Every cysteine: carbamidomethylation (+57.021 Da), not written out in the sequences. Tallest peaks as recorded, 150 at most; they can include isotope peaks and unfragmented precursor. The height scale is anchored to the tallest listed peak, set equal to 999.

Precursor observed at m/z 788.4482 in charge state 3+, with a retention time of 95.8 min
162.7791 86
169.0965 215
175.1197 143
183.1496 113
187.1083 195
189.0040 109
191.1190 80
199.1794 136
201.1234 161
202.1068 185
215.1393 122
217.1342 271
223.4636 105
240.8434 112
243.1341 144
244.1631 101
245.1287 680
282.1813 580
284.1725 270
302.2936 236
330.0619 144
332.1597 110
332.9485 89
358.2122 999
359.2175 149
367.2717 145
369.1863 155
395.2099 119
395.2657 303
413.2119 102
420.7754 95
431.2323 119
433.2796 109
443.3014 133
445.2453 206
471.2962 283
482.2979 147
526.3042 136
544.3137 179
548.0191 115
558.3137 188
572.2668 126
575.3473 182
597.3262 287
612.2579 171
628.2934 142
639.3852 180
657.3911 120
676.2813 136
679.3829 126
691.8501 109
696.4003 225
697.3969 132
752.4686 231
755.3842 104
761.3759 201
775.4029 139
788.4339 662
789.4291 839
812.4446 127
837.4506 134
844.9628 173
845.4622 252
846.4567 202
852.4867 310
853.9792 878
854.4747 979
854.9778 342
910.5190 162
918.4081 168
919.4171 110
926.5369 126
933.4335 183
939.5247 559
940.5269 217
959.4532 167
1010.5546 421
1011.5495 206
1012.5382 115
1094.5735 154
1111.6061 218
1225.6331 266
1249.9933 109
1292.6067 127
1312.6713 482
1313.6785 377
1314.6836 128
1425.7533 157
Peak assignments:
169.0965 b2-H2O
187.1083 b2
201.1234 internal-IS
215.1393 internal-IE-CO
217.1342 internal-PF-CO
243.1341 internal-IE
245.1287 internal-PF
282.1813 internal-IPA
284.1725 y2
332.1597 internal-SPF
358.2122 internal-PFL
359.2175 internal-PFL isotope
395.2099 y3-H2O
395.2657 internal-LIPA
413.2119 y3
431.2323 b4
445.2453 internal-SPFL
471.2962 internal-PFLI
482.2979 internal-PALIS
526.3042 y4
544.3137 b5
597.3262 y5
639.3852 b6-H2O
657.3911 b6
679.3829 y6-NH3
696.4003 y6
844.9628 y17-H2O^2
845.4622 y17-NH3^2
852.4867 y8
853.9792 y17^2
854.4747 y17^2 isotope
854.9778 y17^2 2nd isotope
910.5190 y18^2
939.5247 y9
940.5269 y9 isotope
1010.5546 y10
1011.5495 y10 isotope
1094.5735 y11-NH3
1111.6061 y11
1225.6331 y12
1312.6713 y13
1313.6785 y13 isotope
1314.6836 y13 2nd isotope
1425.7533 y14
Matches:
1. VSPFLIPALISNTASGVVAIEHK, very strong
Mods: none; Bonds covered: 16 of 22; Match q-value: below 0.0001; Source protein: Nodulation protein E (KAS, D8LRQ2); Taxon: Ectocarpus siliculosus

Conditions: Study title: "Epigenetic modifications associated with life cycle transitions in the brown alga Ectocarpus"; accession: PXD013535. Sample origin: Ectocarpus siliculosus. Experimental condition: strain: Ec32; material: histones from isolated nuclei; extract: acid-extracted histones, SDS-PAGE gel band, protease digest. Digestion enzyme: trypsin. Acquisition details: instrument Q Exactive HF-X, fragmentation HCD.